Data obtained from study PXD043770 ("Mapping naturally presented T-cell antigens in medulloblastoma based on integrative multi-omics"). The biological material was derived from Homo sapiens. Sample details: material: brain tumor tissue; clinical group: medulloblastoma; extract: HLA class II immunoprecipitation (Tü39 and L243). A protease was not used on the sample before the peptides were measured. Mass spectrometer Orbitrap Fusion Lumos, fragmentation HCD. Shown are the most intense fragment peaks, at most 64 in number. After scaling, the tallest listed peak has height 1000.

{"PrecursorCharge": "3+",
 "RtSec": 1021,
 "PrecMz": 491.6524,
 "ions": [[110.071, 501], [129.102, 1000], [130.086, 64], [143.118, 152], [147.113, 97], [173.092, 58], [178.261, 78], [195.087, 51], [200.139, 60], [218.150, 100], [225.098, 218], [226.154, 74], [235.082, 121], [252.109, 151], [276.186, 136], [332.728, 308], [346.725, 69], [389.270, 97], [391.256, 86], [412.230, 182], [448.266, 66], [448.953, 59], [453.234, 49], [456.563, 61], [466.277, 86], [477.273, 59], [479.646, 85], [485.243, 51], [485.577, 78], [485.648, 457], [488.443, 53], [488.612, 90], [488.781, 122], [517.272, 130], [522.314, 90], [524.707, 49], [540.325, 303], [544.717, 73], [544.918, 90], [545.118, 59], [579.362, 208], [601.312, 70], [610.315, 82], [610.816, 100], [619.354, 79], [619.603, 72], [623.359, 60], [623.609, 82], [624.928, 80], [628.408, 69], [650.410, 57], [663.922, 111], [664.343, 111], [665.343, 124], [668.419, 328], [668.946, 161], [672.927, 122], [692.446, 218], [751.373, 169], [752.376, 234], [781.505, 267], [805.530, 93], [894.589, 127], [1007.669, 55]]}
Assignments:
147.113: y1
218.150: y2
412.230: y4
540.325: y5
668.419: y6
781.505: y7
391.256: y7++
894.589: y8
1007.669: y9
624.928: y11++
225.098: b2
466.277: b4
579.362: b5
692.446: b6
346.725: b6++
805.530: b7
628.408: b11++
663.922: b12++
129.102: y1-H2O
130.086: y1-NH3
200.139: y2-H2O
448.266: b4-H2O
485.648: parent-H2O+++
195.087: internal GH
110.071: Imm-H
Possible sequences:
1. HSKIIIIKKGHAK	high, 99%
Calculated mass: 1471.9351 Da | Precursor error: +0.2 ppm | Share of listed intensity explained: 56% | Cleavages seen: 9 of 12 | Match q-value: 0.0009 | From protein: Insulin-like growth factor-binding protein 3 (IGFBP3, P17936) | Observed mass: 1471.935 Da | Order taken from the database: H1-S2, K3-I4, G10-H11